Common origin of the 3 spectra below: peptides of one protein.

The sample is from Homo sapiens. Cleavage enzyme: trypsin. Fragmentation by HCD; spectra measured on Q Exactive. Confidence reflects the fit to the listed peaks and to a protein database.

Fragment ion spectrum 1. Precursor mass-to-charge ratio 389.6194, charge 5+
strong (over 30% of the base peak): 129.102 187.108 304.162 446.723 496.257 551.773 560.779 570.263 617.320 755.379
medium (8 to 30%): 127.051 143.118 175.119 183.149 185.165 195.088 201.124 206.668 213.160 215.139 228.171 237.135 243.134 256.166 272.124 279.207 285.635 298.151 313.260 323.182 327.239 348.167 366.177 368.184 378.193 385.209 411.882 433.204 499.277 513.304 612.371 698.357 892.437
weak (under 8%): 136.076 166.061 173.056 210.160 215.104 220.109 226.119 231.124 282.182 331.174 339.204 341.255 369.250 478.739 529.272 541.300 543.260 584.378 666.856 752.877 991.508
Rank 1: VKVLGDVIEVHGKHEER 99%
Ion assignments:
- 173.056: int(GD)
- 175.119: y(1)
- 185.165: int(VL-CO)
- 187.108: int(DV-CO)
- 195.088: int(HG)
- 210.160: b(2)-H2O
- 213.160: int(VL)
- 215.104: int(DV)
- 215.139: int(IE-CO)
- 228.171: b(2)
- 237.135: int(VH)
- 243.134: int(IE)
- 272.124: int(GDV)
- 285.635: y(4)++
- 298.151: y(7)+++
- 304.162: y(2)
- 323.182: int(HGK)
- 327.239: b(3)
- 331.174: y(8)+++
- 341.255: int(KVL)
- 348.167: int(EVH-H2O)
- 366.177: int(EVH)
- 378.193: y(6)++
- 385.209: int(VLGD)
- 411.882: y(10)+++
- 433.204: y(3)
- 446.723: y(7)++
- 496.257: y(8)++
- 551.773: y(9)-H2O++
- 560.779: y(9)++
- 570.263: y(4)
- 584.378: a(6)
- 612.371: b(6)
- 617.320: y(10)++
- 666.856: y(11)++
- 698.357: y(5)
- 752.877: y(13)++
- 755.379: y(6)
- 892.437: y(7)
- 991.508: y(8)

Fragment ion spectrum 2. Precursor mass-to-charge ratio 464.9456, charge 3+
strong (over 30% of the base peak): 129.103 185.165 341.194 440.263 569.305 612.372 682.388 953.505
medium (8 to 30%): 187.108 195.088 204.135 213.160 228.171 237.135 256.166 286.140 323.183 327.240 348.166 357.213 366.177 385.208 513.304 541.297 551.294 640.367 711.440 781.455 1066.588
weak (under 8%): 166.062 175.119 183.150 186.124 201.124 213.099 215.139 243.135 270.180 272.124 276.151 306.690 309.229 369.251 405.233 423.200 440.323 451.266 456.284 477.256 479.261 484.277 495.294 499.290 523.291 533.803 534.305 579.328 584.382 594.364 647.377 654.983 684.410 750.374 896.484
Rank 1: VKVLGDVIEVHGK 99%
Ion assignments:
- 129.103: y(1)-H2O
- 185.165: int(VL-CO)
- 186.124: y(2)-H2O
- 187.108: y(2)-NH3
- 195.088: int(HG)
- 204.135: y(2)
- 213.160: int(VL)
- 215.139: int(IE-CO)
- 228.171: b(2)
- 237.135: int(VH)
- 243.135: int(IE)
- 270.180: int(VLG)
- 272.124: int(GDV)
- 276.151: y(5)-H2O++
- 286.140: int(LGD)
- 306.690: b(6)++
- 309.229: b(3)-H2O
- 323.183: y(3)-H2O
- 327.240: b(3)
- 341.194: y(3)
- 348.166: int(EVH-H2O)
- 366.177: int(EVH)
- 385.208: int(VLGD)
- 423.200: int(EVHG)
- 440.263: y(4)
- 440.323: b(4)
- 477.256: y(9)++
- 479.261: int(IEVH)
- 533.803: y(10)++
- 534.305: y(10)++ isotope
- 551.294: y(5)-H2O
- 569.305: y(5)
- 594.364: b(6)-H2O
- 612.372: b(6)
- 647.377: y(12)++
- 682.388: y(6)
- 711.440: b(7)
- 781.455: y(7)
- 896.484: y(8)
- 953.505: y(9)
- 1066.588: y(10)

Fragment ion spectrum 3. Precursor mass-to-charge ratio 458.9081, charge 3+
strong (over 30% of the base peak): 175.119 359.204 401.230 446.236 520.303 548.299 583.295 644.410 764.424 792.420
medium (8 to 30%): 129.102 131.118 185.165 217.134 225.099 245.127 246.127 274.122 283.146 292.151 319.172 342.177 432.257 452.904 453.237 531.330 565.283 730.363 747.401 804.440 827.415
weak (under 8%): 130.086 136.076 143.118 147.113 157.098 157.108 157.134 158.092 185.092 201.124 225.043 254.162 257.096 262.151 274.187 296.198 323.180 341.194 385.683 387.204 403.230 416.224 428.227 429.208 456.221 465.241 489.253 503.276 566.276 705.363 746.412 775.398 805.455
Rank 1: RPFFPFHSPSR 99%
Ion assignments:
- 157.098: int(SP-CO)
- 157.108: y(1)-H2O
- 158.092: y(1)-NH3
- 175.119: y(1)
- 185.092: int(SP)
- 225.099: int(HS)
- 245.127: y(2)-NH3
- 254.162: b(2)
- 262.151: y(2)
- 283.146: y(5)-H2O++
- 292.151: y(5)++
- 323.180: b(5)++
- 341.194: y(3)-H2O
- 342.177: y(3)-NH3
- 359.204: y(3)
- 401.230: b(3)
- 428.227: y(4)-H2O
- 429.208: y(4)-NH3
- 446.236: y(4)
- 452.904: p-H2O+++
- 453.237: p-H2O+++ isotope
- 465.241: b(7)++
- 489.253: int(PFFP)
- 520.303: a(4)
- 548.299: b(4)
- 565.283: y(5)-H2O
- 566.276: int(PFHSP)
- 583.295: y(5)
- 730.363: y(6)
- 764.424: a(6)
- 775.398: b(6)-NH3
- 792.420: b(6)
- 827.415: y(7)

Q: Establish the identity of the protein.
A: Alpha-crystallin B chain (CRYAB, P02511).

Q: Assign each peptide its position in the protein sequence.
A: RPFFPFHSPSR (12-22), VKVLGDVIEVHGK (91-103), VKVLGDVIEVHGKHEER (91-107).

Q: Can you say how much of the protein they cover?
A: Together they cover 28 out of 175 residues (16%).